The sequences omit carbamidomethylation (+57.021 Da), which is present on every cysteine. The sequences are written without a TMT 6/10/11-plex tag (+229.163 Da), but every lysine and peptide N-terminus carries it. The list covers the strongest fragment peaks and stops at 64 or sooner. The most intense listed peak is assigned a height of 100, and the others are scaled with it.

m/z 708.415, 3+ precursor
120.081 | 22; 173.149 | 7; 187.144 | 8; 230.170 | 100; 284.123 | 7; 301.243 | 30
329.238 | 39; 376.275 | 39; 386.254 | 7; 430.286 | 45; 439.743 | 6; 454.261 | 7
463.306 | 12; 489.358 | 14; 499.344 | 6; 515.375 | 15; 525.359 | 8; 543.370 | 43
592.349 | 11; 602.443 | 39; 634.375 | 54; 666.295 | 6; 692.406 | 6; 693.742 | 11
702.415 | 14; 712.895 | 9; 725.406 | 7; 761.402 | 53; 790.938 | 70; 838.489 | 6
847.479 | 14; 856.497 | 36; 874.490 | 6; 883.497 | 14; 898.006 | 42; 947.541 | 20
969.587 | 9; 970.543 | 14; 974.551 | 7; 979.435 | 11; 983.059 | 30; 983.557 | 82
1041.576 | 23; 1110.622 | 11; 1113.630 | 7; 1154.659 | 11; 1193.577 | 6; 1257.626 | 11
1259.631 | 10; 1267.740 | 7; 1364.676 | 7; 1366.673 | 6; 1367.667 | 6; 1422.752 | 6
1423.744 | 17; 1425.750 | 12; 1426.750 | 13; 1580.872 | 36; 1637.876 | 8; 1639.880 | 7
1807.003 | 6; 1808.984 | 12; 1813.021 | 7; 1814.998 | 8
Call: VTIPTDLIASSGDIIK with a sodium ion in place of a proton (+21.982 Da); the site is not settled
Conf.: probable
Other possibilities: nothing close
Protein match: Dystroglycan 1 (DAG1, Q14118)
Location: 80-95
Precursor neutral mass: 2122.223 Da
Assignments:
120.081 | 22 <n/a>; 173.149 | 7 <n/a>; 187.144 | 8 <n/a>; 230.170 | 100 <cleaved tag>; 284.123 | 7 <n/a>; 301.243 | 30 <a1>
329.238 | 39 <b1>; 376.275 | 39 <y1>; 386.254 | 7 <n/a>; 430.286 | 45 <b2>; 439.743 | 6 <n/a>; 454.261 | 7 <n/a>
463.306 | 12 <n/a>; 489.358 | 14 <y2>; 499.344 | 6 <n/a>; 515.375 | 15 <a3>; 525.359 | 8 <b3-H2O>; 543.370 | 43 <b3>
592.349 | 11 <n/a>; 602.443 | 39 <y3>; 634.375 | 54 <y10(2+)>; 666.295 | 6 <n/a>; 692.406 | 6 <n/a>; 693.742 | 11 <n/a>
702.415 | 14 <precursor-H2O(3+)>; 712.895 | 9 <n/a>; 725.406 | 7 <n/a>; 761.402 | 53 <n/a>; 790.938 | 70 <y13(2+)>; 838.489 | 6 <b6-H2O>
847.479 | 14 <y14(2+)>; 856.497 | 36 <b6>; 874.490 | 6 <n/a>; 883.497 | 14 <n/a>; 898.006 | 42 <y15(2+)>; 947.541 | 20 <n/a>
969.587 | 9 <b7>; 970.543 | 14 <y7>; 974.551 | 7 <n/a>; 979.435 | 11 <n/a>; 983.059 | 30 <n/a>; 983.557 | 82 <n/a>
1041.576 | 23 <y8>; 1110.622 | 11 <n/a>; 1113.630 | 7 <n/a>; 1154.659 | 11 <y9>; 1193.577 | 6 <n/a>; 1257.626 | 11 <n/a>
1259.631 | 10 <n/a>; 1267.740 | 7 <y10>; 1364.676 | 7 <n/a>; 1366.673 | 6 <n/a>; 1367.667 | 6 <n/a>; 1422.752 | 6 <n/a>
1423.744 | 17 <n/a>; 1425.750 | 12 <n/a>; 1426.750 | 13 <n/a>; 1580.872 | 36 <y13>; 1637.876 | 8 <n/a>; 1639.880 | 7 <n/a>
1807.003 | 6 <n/a>; 1808.984 | 12 <n/a>; 1813.021 | 7 <n/a>; 1814.998 | 8 <n/a>

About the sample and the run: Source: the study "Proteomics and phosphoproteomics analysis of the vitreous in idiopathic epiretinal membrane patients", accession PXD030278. The sample was taken from Homo sapiens. Vitreous lysed with protease and phosphatase inhibitors, acetone-precipitated, trypsin-digested, TMT-labelled, high-pH RP fractionated into 9 fractions, IMAC phosphopeptide enrichment; nanoLC-MS/MS on Orbitrap Exploris 480 with FAIMS, DDA HCD. The sample: material: vitreous humor. Digestion protease: trypsin. The instrument was Orbitrap Exploris 480, and the fragmentation method was HCD.